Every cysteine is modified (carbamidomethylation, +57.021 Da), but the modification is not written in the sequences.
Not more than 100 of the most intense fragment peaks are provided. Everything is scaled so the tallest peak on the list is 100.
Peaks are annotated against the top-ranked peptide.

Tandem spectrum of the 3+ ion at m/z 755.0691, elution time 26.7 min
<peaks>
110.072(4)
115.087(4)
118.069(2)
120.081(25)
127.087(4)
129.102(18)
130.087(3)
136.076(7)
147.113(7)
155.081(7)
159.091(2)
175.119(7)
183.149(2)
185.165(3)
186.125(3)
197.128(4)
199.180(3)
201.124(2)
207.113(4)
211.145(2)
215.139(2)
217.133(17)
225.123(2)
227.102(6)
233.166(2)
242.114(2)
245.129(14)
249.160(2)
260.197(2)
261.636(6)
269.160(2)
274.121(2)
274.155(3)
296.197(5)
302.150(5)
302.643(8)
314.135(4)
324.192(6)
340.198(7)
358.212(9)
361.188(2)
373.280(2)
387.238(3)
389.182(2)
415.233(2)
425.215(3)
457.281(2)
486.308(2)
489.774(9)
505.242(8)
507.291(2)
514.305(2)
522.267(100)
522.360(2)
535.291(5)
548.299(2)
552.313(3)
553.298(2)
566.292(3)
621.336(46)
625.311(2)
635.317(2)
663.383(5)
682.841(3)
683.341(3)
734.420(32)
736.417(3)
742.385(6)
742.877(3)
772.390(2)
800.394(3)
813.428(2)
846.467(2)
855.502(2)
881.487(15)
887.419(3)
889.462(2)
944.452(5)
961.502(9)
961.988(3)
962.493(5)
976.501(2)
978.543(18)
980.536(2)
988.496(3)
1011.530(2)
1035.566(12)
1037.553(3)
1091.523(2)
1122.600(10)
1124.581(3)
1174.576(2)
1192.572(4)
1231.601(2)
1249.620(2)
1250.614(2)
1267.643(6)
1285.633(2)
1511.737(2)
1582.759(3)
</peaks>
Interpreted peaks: 175.119 y1 | 425.215 y3 | 522.267 y4 | 261.636 y4++ | 621.336 y5 | 734.420 y6 | 881.487 y7 | 978.543 y8 | 489.774 y8++ | 1035.566 y9 | 1122.600 y10 | 225.123 b2 | 324.192 b3 | 553.298 b6 | 1285.633 b13 | 505.242 y4-NH3 | 961.988 y18-NH3++ | 1011.530 y19-NH3++ | 207.113 b2-H2O | 535.291 b6-H2O | 663.383 b7-H2O | 976.501 b10-H2O | 1267.643 b13-H2O | 682.841 b14-H2O++ | 683.341 b14-NH3++ | 197.128 a2 | 296.197 a3 | 127.087 internal GP-CO | 155.081 internal GP | 186.125 internal GK | 217.133 internal PF-CO | 227.102 internal PE | 242.114 internal SGP | 245.129 internal PF | 302.150 internal GPF | 314.135 internal PES | 358.212 internal PFL | 389.182 internal FSGP | 415.233 internal GPFL | 457.281 internal PFLV | 120.081 Imm-F | 136.076 Imm-Y | 962.493 y18-NH3++ iso1
Top hit: [Gln->pyro-Glu]-QLVATGKPESFSGPFLVPSYR, 99%
Mods: cyclisation to pyroglutamate on the N-terminus; Molecular formula: C106H159N25O30; Error: +7.5 ppm; Bond coverage: 12 of 20; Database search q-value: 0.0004; Source protein: 33 kDa subunit of oxygen evolving system of photosystem II (LOC100827507, I1H3F3); Observed mass: 2262.185 Da

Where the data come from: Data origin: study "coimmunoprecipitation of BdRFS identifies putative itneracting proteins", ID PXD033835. Sample species: Brachypodium distachyon. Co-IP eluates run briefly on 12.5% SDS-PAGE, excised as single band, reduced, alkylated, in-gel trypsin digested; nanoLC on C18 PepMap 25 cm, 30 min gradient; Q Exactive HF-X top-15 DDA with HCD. Experimental condition: material: leaf; health: healthy; extract: co-immunoprecipitation eluate, in-gel trypsin digest. Protease: trypsin. Frag. method: HCD.